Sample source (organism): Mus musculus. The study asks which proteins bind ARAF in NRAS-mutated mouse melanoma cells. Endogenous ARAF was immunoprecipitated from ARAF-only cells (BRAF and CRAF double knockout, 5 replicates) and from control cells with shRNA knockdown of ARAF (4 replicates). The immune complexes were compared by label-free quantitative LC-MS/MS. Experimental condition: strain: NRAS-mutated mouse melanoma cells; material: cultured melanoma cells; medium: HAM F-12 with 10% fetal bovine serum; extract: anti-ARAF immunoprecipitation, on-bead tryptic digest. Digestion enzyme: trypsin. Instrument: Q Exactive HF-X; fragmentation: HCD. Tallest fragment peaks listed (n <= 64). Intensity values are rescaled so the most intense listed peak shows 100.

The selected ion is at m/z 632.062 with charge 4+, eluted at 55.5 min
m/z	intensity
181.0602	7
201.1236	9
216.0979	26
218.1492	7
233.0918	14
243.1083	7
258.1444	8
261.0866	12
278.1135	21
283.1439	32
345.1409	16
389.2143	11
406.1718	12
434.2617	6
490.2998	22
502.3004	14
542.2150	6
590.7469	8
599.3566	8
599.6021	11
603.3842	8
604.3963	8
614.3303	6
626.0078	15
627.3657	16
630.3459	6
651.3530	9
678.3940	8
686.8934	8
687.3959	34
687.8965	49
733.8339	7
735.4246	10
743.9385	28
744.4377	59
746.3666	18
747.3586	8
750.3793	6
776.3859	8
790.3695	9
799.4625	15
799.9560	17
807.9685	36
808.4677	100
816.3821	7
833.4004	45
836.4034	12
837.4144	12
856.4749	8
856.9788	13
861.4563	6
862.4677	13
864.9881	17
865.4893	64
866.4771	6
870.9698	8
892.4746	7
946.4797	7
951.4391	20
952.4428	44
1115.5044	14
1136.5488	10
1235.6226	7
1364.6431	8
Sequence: SQEVEDKTKEYELLSDELNQK
Chance of being right: 90%
Calculated mass: 2524.2181 Da | Cleavages seen: 9 of 20 | Residues whose order the peaks leave open: S1-Q2, V4-K7, T8-E12, D16-E17, N19-K21
Peak labels:
389.2143  y3
502.3004  y4
746.3666  y6
833.4004  y7
946.4797  y8
216.0979  b2
345.1409  b3
816.3821  b7
733.8339  b12++
790.3695  b13++
258.1444  y2-NH3